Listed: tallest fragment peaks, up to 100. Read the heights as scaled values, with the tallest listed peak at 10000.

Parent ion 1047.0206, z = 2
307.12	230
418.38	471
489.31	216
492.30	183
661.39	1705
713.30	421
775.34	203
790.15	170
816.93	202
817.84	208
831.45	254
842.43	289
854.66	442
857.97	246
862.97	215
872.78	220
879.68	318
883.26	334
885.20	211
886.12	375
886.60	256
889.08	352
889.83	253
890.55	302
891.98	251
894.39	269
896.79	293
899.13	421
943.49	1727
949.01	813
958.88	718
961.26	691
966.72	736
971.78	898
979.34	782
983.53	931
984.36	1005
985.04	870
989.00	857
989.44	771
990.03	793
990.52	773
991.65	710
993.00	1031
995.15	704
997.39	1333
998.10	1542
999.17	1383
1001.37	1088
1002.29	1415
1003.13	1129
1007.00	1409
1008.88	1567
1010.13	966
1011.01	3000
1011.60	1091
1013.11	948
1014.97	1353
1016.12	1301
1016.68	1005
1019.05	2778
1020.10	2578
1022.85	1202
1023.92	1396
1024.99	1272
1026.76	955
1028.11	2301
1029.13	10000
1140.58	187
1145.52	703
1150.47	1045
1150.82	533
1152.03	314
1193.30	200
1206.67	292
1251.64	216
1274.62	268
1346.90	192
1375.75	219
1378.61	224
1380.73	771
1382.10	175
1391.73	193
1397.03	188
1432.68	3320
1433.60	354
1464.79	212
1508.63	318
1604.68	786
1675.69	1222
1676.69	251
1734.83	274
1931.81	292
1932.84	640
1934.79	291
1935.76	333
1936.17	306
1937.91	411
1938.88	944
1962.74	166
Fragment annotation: 713.30 is y7; 842.43 is y8 +E; 943.49 is y9 +T; 1145.52 is y11 +SD; 1274.62 is y12 +E; 1375.75 is y13 +T; 1432.68 is y14 +G; 1604.68 is y16 +GD; 1675.69 is y17 +A; 418.38 is b1 +(+304.21)-L; 489.31 is b2 +A; 661.39 is b4 +GD; 1150.47 is b9; 1251.64 is b10 +T; 1380.73 is b11 +E; 1508.63 is b13 +AG; 1734.83 is b15 +PE; 1676.69 is y17 isotope
Likeliest peptide: (+304.21)-LAGDGTESDTEAGPEALR - high, 90%
Modifications: a TMTpro tag on the N-terminus; Chemical formula: C80[13C]7H142N22[15N]2O35; Error: +1.0 ppm; Cleavages seen: 11 of 17; Order not shown by the fragments: G3-D4, S8-D9, A12-G13, P14-E15, A16-R18

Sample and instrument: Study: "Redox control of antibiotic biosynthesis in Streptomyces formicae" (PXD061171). Source species: Streptomyces formicae. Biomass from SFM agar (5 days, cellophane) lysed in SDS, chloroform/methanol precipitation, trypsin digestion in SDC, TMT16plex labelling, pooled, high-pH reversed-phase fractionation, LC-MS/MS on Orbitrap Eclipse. Experimental condition: material: whole-cell biomass; medium: SFM agar; time: 5 days growth. Proteins were cut into peptides with trypsin. Tandem mass spectra were obtained on Orbitrap Eclipse by means of CID fragmentation. Expect fragment mass errors of up to 0.5 m/z.